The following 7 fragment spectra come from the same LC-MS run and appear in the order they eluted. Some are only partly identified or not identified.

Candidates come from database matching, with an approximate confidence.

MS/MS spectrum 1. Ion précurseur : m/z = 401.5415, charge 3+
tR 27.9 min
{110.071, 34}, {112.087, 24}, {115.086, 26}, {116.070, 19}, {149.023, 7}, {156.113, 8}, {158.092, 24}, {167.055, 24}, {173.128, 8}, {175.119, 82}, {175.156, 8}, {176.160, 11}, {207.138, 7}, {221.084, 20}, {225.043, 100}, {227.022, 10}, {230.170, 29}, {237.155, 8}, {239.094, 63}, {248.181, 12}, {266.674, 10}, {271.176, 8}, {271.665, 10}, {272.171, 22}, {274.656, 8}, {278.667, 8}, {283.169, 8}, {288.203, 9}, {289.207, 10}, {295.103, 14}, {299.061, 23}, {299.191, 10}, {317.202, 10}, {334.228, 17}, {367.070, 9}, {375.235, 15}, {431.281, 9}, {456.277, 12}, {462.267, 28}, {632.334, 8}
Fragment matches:
* 175.119 = y1
* 288.203 = y2
* 375.235 = y3
* 462.267 = y4
* 317.202 = b1
* 237.155 = b2++
* 158.092 = y1-NH3
* 271.176 = y2-NH3
* 632.334 = y6-H3PO4
* 456.277 = b2-NH3
* 271.665 = b3-H3PO4++
* 289.207 = a1
* 112.087 = Imm-R-NH3
* 230.170 = tag ion
Sequence: [+229.1629]-SRS[+79.9663]TSSLR
Posterior probability: 80%
Other possibilities: [+229.1629]-SRST[+79.9663]SSLR (prob. 15%)
The peaks do not settle the modification site.
Protein's organism: Homo sapiens

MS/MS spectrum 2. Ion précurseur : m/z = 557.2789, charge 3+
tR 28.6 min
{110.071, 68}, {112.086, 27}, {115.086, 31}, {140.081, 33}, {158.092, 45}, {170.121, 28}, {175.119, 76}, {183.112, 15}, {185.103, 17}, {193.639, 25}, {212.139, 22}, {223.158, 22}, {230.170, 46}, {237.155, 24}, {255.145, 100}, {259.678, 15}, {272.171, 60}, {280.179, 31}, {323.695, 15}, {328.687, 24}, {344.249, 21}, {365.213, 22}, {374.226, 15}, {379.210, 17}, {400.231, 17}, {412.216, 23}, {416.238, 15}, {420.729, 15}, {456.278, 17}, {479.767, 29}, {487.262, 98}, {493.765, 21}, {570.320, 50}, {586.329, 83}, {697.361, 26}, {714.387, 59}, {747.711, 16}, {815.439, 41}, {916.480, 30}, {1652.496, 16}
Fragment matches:
* 175.119 = y1
* 272.171 = y2
* 400.231 = y3
* 487.262 = y4
* 586.329 = y5
* 714.387 = y6
* 815.439 = y7
* 916.480 = y8
* 193.639 = b1++
* 237.155 = b2++
* 158.092 = y1-NH3
* 255.145 = y2-NH3
* 697.361 = y6-NH3
* 456.278 = b2-NH3
* 570.320 = b3-NH3
* 328.687 = b4-H3PO4++
* 379.210 = b5-H3PO4++
* 493.765 = b7-H3PO4++
* 412.216 = int. VSQP
* 112.086 = Imm-R-NH3
* 230.170 = tag ion
Sequence: [+229.1629]-RSNS[+79.9663]TTQVSQPR
Posterior probability: 98%
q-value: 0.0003; Protein's organism: Homo sapiens

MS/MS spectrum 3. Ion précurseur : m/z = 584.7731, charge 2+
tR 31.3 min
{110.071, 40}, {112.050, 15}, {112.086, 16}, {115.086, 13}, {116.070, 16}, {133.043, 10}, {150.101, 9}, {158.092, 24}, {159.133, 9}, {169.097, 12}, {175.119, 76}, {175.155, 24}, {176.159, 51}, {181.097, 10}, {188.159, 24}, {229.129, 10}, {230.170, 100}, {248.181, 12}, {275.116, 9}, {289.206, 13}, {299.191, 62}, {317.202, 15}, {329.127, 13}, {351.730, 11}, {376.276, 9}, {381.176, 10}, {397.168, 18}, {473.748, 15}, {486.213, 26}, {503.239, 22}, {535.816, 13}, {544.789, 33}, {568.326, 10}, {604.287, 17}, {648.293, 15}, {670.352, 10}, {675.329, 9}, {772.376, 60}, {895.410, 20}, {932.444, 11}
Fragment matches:
* 175.119 = y1
* 503.239 = y4
* 604.287 = y5
* 675.329 = y6
* 772.376 = y7
* 397.168 = b1
* 158.092 = y1-NH3
* 486.213 = y4-NH3
* 568.326 = b4-H3PO4
* 648.293 = b4-H2O
* 329.127 = int. PAC[+57.0215]
* 112.086 = Imm-R-NH3
* 133.043 = Imm-C(cam)
* 230.170 = tag ion
Sequence: [+229.1629]-S[+79.9663]PATPAC[+57.0215]R
Posterior probability: 99%
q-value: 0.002; Protein's organism: Homo sapiens

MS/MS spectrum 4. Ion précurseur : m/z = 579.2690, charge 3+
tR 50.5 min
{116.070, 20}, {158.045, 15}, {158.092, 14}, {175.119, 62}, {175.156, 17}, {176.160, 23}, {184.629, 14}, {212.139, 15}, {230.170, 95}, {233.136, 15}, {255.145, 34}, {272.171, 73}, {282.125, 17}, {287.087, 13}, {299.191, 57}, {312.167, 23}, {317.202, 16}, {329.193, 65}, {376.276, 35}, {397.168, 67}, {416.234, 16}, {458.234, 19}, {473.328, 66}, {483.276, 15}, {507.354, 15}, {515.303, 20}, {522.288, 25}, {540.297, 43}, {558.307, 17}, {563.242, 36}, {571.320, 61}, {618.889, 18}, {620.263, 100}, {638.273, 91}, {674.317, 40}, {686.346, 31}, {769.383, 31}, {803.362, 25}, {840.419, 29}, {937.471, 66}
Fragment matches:
* 175.119 = y1
* 272.171 = y2
* 329.193 = y3
* 458.234 = y4
* 571.320 = y5
* 686.346 = y6
* 397.168 = b1
* 638.273 = b4
* 158.092 = y1-NH3
* 255.145 = y2-NH3
* 312.167 = y3-NH3
* 769.383 = y7-CH4SO
* 840.419 = y8-CH4SO
* 937.471 = y9-CH4SO
* 483.276 = b3-H3PO4
* 563.242 = b3-H2O
* 540.297 = b4-H3PO4
* 620.263 = b4-H2O
* 230.170 = tag ion
Sequence: [+229.1629]-S[+79.9663]PSGPPAM[+15.9949]DLEGPR
Posterior probability: 98%
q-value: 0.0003; Protein's organism: Homo sapiens

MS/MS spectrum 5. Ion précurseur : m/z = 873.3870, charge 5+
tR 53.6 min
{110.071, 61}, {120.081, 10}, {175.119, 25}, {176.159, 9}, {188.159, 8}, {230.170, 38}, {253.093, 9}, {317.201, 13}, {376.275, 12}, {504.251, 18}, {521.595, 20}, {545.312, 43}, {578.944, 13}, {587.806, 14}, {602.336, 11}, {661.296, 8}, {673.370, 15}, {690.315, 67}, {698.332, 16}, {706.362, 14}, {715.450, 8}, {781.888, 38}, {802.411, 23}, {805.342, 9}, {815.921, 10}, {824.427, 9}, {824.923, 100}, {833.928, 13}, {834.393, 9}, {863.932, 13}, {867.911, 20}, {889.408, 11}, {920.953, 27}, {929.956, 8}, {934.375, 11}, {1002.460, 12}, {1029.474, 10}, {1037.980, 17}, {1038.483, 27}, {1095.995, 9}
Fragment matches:
* 175.119 = y1
* 504.251 = y5
* 690.315 = y7
* 805.342 = y8
* 781.888 = y12++
* 521.595 = y12+++
* 867.911 = y14++
* 578.944 = y14+++
* 1002.460 = y17++
* 1037.980 = y18++
* 317.201 = b1
* 545.312 = b3
* 602.336 = b4
* 673.370 = b5
* 802.411 = b6
* 1029.474 = y18-NH3++
* 587.806 = b9-H3PO4++
* 253.093 = int. HD
* 110.071 = Imm-H
* 120.081 = Imm-F
* 230.170 = tag ion
* 1038.483 = y18++ iso1
Sequence: [+229.1629]-SLDGAEFS[+79.9663]RPASVS[+79.9663]ENHDAGPDGDK[+229.1629]RDEDGESGGQR
Posterior probability: 40%
Other possibilities: [+229.1629]-SLDGAEFS[+79.9663]RPAS[+79.9663]VSENHDAGPDGDK[+229.1629]RDEDGESGGQR (prob. 40%); [+229.1629]-SLDGAEFSRPAS[+79.9663]VS[+79.9663]ENHDAGPDGDK[+229.1629]RDEDGESGGQR (prob. 10%)
The peaks do not settle the modification site.
Protein's organism: Homo sapiens

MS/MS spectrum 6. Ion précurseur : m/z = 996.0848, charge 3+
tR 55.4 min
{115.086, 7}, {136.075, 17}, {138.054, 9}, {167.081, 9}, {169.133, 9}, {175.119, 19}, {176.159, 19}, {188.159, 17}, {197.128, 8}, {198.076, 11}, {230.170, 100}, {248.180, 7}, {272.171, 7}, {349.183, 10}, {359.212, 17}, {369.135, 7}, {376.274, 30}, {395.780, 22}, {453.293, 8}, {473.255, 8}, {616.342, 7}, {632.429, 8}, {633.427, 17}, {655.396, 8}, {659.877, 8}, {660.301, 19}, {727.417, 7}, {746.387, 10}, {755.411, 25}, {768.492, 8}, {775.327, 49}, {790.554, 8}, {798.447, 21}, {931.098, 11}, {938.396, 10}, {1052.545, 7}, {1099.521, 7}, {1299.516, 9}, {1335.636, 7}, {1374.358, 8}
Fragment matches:
* 376.274 = y1
* 790.554 = y3
* 395.780 = y3++
* 453.293 = y4++
* 359.212 = b1
* 660.301 = b4
* 775.327 = b5
* 938.396 = b6
* 746.387 = y10-H3PO4++
* 1299.516 = b9-H3PO4
* 136.075 = Imm-Y
* 230.170 = tag ion
Sequence: [+229.1629]-EGEDDYYT[+79.9663]DGEES[+79.9663]SDDGK[+229.1629]K[+229.1629]
Posterior probability: 40%
Other possibilities: [+229.1629]-EGEDDYYT[+79.9663]DGEESS[+79.9663]DDGK[+229.1629]K[+229.1629] (prob. 35%); [+229.1629]-EGEDDYY[+79.9663]TDGEES[+79.9663]SDDGK[+229.1629]K[+229.1629] (prob. 5%)
The peaks do not settle the modification site.

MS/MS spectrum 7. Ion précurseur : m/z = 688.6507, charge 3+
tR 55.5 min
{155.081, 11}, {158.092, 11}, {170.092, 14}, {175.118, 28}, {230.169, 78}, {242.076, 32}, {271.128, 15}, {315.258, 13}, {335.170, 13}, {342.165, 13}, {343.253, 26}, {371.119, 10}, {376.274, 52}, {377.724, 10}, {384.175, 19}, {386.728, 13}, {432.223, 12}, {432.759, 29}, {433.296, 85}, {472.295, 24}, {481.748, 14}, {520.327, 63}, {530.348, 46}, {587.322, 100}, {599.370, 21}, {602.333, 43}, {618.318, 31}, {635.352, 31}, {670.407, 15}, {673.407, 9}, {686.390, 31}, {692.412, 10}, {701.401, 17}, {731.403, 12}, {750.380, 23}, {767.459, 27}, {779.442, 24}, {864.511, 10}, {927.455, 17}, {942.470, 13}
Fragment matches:
* 175.118 = y1
* 432.223 = y3
* 618.318 = y5
* 731.403 = y6
* 343.253 = b1
* 158.092 = y1-NH3
* 377.724 = b5-H3PO4++
* 315.258 = a1
* 230.169 = tag ion
Sequence: [+229.1629]-LRS[+79.9663]ADS[+79.9663]ENALSVQER
Posterior probability: 90%
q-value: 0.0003; Protein's organism: Homo sapiens

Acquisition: The sample comes from Homo sapiens. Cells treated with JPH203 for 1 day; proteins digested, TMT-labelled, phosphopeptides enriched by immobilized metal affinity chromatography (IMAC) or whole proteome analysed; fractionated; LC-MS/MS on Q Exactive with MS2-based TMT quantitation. Sample conditions: strain: KKU-100; material: biliary tract cancer cells; extract: IMAC phosphopeptide enrichment. The proteins had been digested by trypsin. These spectra were measured on Q Exactive.